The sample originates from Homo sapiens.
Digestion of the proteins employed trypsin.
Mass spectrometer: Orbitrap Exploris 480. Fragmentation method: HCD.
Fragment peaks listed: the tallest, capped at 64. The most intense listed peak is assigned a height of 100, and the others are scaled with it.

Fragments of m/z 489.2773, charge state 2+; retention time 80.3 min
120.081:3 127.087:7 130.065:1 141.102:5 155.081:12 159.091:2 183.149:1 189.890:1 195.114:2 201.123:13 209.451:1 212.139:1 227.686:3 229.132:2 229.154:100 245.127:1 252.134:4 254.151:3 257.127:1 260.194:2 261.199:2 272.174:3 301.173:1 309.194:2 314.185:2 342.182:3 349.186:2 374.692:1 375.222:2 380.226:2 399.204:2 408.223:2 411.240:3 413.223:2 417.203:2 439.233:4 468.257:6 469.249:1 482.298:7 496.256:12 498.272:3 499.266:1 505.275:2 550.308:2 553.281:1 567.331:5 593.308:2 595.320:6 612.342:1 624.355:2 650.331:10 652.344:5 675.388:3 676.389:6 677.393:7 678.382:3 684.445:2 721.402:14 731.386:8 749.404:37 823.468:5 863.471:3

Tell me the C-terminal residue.
Leucine or isoleucine, written L/I.

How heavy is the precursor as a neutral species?
976.540 Da, where the mass equals 2 times (m/z − 1.00728).

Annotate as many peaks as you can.
y2 (229.154); y5 (482.298); y8 (823.468); b2 (155.081); b3 (252.134); b4 (349.186); b5 (496.256); b6 (593.308); b7 (650.331); b8 (749.404); b8-H2O (731.386); a2 (127.087); a5 (468.257); a8 (721.402); internal-PP (195.114); internal-PF (245.127); internal-PGV (254.151); internal-PPF (342.182); internal-PFPG (399.204); internal-PPPF (439.233); internal-PFPGV (498.272); internal-PPFPGV (595.320); imm(F) (120.081)

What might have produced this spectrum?
1. GPPPFPGVPL (confidence 99%)

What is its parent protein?
Transport and Golgi organization protein 1 homolog (MIA3, Q5JRA6), residues 1761 to 1770.

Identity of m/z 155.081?
At m/z 155.081: b2, corresponding to the first 2 residues (GP), charge 1+.